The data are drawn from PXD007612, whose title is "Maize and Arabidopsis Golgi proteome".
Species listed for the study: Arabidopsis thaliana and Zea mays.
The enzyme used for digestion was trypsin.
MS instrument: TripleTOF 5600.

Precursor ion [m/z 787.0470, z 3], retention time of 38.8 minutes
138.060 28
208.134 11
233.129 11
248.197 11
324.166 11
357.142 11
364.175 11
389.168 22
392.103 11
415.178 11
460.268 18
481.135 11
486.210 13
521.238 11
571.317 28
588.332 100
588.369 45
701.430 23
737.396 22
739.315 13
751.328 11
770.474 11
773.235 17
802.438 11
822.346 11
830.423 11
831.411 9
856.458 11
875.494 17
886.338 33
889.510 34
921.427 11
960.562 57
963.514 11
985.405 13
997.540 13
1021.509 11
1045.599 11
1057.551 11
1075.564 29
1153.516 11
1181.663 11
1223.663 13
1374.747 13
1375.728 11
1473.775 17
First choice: AM[+15.9949]M[+15.9949]DEYLVGEIDASTIPSRTK [almost certain]
PTMs: oxidation on M2 and oxidation on M3 | Precursor mass error: +4.6 ppm | Matched intensity: 53% | Bond coverage: 11 of 20 | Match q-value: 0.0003 | Taxon: Zea mays | Precursor neutral mass: 2358.119 Da | Order not shown by the fragments: A1-M3, G9-I11, S14-T15, P17-K21
Peaks accounted for: 415.178 -> int. GEID | 481.135 -> b4 | 571.317 -> y5-NH3 | 588.332 -> y5 | 701.430 -> y6 | 737.396 -> y14++ | 773.235 -> b6 | 875.494 -> y16++ | 886.338 -> b7 | 889.510 -> y8 | 960.562 -> y9 | 985.405 -> b8 | 997.540 -> y18++ | 1057.551 -> y10-H2O | 1075.564 -> y10 | 1374.747 -> y13 | 1473.775 -> y14